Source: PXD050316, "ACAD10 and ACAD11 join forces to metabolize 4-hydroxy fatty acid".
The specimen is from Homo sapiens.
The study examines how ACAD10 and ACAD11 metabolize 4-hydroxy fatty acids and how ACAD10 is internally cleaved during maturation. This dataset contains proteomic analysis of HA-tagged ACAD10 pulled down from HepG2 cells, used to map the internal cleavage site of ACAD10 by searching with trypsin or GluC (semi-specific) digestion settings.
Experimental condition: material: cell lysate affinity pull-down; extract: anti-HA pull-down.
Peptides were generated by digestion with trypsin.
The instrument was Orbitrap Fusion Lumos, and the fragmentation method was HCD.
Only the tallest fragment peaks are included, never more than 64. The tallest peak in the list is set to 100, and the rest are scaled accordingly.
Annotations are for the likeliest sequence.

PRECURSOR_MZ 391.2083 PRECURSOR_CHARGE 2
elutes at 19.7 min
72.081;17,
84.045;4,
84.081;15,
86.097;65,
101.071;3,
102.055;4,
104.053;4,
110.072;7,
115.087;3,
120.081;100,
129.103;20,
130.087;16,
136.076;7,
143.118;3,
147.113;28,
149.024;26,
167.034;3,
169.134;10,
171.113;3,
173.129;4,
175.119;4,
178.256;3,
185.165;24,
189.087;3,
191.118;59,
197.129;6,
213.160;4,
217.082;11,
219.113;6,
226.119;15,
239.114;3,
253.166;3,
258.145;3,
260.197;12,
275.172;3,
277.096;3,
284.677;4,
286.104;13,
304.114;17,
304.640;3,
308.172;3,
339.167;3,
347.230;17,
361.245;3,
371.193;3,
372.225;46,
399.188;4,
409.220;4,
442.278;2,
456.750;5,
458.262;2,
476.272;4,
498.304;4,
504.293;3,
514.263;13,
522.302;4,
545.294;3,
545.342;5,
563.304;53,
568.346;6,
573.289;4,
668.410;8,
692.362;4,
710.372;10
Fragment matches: 147.113: y1 +K | 260.197: y2 +L | 347.230: y3 +S | 476.272: y4 +E | 563.304: y5 +S | 710.372: y6 +F | 219.113: b2 +AF | 129.103: y1-H2O | 130.087: y1-NH3 | 458.262: y4-H2O | 545.294: y5-H2O | 692.362: y6-H2O | 191.118: a2 | 189.087: int(SE-CO) | 217.082: int(SE) | 286.104: int(SES-H2O) | 304.114: int(SES) | 84.045: Imm-E-H2O | 84.081: Imm-K-NH3 | 86.097: Imm-L/I | 102.055: Imm-E | 120.081: Imm-F
First choice: AFSESLK - very strong, 99%
Mods: none | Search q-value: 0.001 | Protein: Dimethyladenosine transferase 1, mitochondrial (TFB1M, Q8WVM0) | Location: 120-126 | Measured neutral mass: 780.402 Da